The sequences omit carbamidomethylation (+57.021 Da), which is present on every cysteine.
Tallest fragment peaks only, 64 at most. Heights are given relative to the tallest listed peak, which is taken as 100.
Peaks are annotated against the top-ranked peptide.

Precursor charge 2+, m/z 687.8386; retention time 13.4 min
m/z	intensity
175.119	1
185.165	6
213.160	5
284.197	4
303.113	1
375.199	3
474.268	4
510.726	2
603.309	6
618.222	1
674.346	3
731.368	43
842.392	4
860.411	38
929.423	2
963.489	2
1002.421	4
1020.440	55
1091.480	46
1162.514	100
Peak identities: 175.119 = y_1 | 185.165 = a_2 | 213.160 = b_2 | 284.197 = b_3 | 303.113 = AAC internal | 375.199 = y_3 | 474.268 = y_4 | 510.726 = y_9 2+ | 603.309 = y_5 | 674.346 = y_6 | 731.368 = y_7 | 860.411 = y_8 | 1020.440 = y_9 | 1091.480 = y_10 | 1162.514 = y_11
Peptide candidates:
- LVAACEGAEVAER (very strong)
Calculated mass: 1373.6609 Da | Precursor mass error: +1.3 ppm | Matched intensity: 96% | Backbone bonds with an ion: 10 of 12 | Order taken from the database: L1-V2, A11-E12

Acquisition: In terms of species, the sample is from Polytomella sp. SAG 198.80. Sample conditions: strain: SAG 198.80; material: cells; medium: HAP medium with acetate (1 gC/L); time: exponential growth phase. Proteolytic enzyme: trypsin. The mass spectrometer was Q Exactive HF.